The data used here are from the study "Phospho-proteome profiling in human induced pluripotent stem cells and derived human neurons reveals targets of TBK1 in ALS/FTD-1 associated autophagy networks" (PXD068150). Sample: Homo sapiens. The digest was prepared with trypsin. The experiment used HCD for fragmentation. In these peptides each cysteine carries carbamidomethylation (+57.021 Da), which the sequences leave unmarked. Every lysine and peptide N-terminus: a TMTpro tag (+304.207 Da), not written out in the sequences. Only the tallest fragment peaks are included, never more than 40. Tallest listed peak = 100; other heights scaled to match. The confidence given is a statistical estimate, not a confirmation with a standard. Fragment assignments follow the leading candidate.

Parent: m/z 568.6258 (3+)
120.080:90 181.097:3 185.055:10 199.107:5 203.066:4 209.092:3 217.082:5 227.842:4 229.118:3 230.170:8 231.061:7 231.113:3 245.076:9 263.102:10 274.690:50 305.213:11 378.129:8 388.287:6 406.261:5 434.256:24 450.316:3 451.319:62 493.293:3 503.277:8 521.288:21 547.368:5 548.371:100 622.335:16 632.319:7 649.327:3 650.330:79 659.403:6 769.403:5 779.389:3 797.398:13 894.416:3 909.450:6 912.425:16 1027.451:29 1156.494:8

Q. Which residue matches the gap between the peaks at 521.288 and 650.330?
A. A gap of 129.042 fits glutamate (E), residue mass 129.043.

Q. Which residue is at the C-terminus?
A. K = lysine.

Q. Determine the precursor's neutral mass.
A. 1702.856 Da; that is (m/z − 1.00728) times 3.

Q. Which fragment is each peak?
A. 120.080 (Imm-F), 203.066 (int(DD-CO)), 217.082 (int(SE)), 231.061 (int(DD)), 245.076 (int(DE)), 263.102 (int(FD)), 274.690 (y2++), 305.213 (whole tag), 378.129 (int(FDD)), 406.261 (a1), 434.256 (b1), 451.319 (y1), 493.293 (a2), 503.277 (b2-H2O), 521.288 (b2), 548.371 (y2), 622.335 (a3), 632.319 (b3-H2O), 650.330 (b3), 659.403 (y3-H2O), 769.403 (a4), 779.389 (b4-H2O), 797.398 (b4), 894.416 (b5-H2O), 912.425 (b5), 1027.451 (b6), 1156.494 (b7)

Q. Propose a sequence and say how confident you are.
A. ESEFDDEPK
ID confidence: high

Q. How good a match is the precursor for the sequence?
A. m/z calculated: 568.6255. Resulting error: +0.5 ppm.